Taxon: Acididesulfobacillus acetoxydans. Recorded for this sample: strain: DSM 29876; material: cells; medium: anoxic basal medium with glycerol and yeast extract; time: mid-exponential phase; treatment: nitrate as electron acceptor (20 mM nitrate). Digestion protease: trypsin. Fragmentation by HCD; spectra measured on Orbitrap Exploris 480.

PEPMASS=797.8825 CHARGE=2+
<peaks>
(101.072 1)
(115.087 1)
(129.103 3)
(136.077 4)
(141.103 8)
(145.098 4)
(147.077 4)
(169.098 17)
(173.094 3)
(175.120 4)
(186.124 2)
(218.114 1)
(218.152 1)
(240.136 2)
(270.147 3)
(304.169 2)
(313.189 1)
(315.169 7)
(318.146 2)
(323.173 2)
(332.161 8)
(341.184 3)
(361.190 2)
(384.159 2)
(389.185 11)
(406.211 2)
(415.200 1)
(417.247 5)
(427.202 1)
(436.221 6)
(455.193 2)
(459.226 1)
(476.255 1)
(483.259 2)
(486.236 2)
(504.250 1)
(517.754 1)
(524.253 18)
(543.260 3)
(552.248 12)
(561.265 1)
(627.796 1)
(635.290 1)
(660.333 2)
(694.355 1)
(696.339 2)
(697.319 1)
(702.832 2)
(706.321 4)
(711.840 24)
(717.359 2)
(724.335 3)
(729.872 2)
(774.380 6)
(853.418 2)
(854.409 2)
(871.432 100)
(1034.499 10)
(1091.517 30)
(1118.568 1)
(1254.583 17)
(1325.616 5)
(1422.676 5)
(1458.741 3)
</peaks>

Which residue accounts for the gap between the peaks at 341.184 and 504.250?
The residue matching the gap of 163.066 is tyrosine (Y), residue mass 163.063.

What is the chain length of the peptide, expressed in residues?
Its length is 16 residues.

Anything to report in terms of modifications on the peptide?
Negative.

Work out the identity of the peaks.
[(175.120, "y1"), (417.247, "y3"), (660.333, "y6"), (717.359, "y7"), (774.380, "y8"), (871.432, "y9"), (436.221, "y9++"), (1034.499, "y10"), (517.754, "y10++"), (1091.517, "y11"), (1254.583, "y12"), (627.796, "y12++"), (1325.616, "y13"), (1422.676, "y14"), (711.840, "y14++"), (173.094, "b2"), (270.147, "b3"), (341.184, "b4"), (504.250, "b5"), (561.265, "b6"), (724.335, "b7"), (853.418, "y9-H2O"), (854.409, "y9-NH3"), (702.832, "y14-H2O++"), (323.173, "b4-H2O"), (486.236, "b5-H2O"), (543.260, "b6-H2O"), (706.321, "b7-H2O"), (145.098, "a2"), (313.189, "a4"), (476.255, "a5"), (696.339, "a7"), (141.103, "internal AP-CO"), (169.098, "internal AP"), (240.136, "internal APA"), (318.146, "internal GYP"), (332.161, "internal PAY"), (384.159, "internal YGY"), (389.185, "internal PAYG"), (455.193, "internal AYGY"), (552.248, "internal PAYGY"), (136.077, "imm. Y")]

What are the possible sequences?
TAPAYGYPGGGADLER [very high, 99%]
Another precursor seems to contribute: ATIKYAHGFEPTAAPSAPTPAPAQ/3 at m/z 798.75, with y1 147.077, y2 218.114, y3 315.169, y5 483.259, b10 1118.568, b14 1458.741